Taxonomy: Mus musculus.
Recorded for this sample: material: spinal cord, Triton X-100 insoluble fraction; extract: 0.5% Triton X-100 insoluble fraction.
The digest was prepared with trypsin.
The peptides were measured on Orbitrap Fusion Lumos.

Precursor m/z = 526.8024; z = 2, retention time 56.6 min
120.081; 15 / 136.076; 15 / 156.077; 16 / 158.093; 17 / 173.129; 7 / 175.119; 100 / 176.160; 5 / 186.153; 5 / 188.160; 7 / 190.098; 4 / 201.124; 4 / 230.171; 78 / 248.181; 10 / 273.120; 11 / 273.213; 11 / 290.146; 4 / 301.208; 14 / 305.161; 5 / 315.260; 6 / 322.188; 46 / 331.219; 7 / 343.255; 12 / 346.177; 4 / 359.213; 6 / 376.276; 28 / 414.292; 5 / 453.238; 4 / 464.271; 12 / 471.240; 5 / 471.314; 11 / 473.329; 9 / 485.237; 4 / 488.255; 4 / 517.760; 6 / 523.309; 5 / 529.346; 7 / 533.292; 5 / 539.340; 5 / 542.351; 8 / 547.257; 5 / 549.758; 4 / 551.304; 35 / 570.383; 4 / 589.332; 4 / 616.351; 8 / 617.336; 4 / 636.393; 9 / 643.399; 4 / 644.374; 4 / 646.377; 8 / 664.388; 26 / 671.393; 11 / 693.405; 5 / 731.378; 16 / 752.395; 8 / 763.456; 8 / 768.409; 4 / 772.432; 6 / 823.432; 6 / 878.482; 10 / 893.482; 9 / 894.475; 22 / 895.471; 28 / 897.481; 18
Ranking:
1. [TMT6plex]-AYSLVDR (prob. 99%)
Bond coverage: 6 of 6; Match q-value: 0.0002; Order not fixed by the main ion series: none
Fragment matches:
y1	175.119
y2	290.146
y5	589.332
y6	752.395
b1	301.208
b2	464.271
b3	551.304
b4	664.388
b5	763.456
b6	878.482
y1-NH3	158.093
y2-NH3	273.120
b3-H2O	533.292
b4-H2O	646.377
a1	273.213
a3	523.309
a4	636.393
immonium Y	136.076
tag ion	230.171